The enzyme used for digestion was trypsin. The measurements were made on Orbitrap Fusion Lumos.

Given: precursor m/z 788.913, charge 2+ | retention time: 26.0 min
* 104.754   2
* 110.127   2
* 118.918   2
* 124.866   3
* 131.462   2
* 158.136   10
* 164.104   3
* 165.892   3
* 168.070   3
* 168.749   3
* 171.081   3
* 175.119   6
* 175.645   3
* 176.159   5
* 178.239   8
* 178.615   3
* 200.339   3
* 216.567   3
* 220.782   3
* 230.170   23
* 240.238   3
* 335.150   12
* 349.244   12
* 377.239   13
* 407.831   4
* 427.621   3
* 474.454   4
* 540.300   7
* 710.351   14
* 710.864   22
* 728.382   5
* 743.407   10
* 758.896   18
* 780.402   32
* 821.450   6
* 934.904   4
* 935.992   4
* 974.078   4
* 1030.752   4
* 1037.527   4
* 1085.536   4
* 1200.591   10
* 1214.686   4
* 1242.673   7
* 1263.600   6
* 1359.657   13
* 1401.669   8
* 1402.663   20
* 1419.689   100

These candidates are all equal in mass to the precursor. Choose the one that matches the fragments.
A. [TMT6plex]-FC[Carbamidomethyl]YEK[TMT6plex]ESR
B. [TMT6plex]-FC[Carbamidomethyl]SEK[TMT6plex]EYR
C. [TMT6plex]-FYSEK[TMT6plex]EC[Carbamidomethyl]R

C, which is [TMT6plex]-FYSEK[TMT6plex]EC[Carbamidomethyl]R. The b and y ion matches total 3 for A, 3 for B and 8 for C.

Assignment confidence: 0.99
Peak labels: 175.119: y1+, 230.170: cleaved tag, 335.150: y2+, 349.244: a1+, 377.239: b1+, 540.300: b2+, 780.402: parent-NH3++, 821.450: y4+, 1037.527: y6+, 1200.591: y7+, 1214.686: a6+, 1242.673: b6+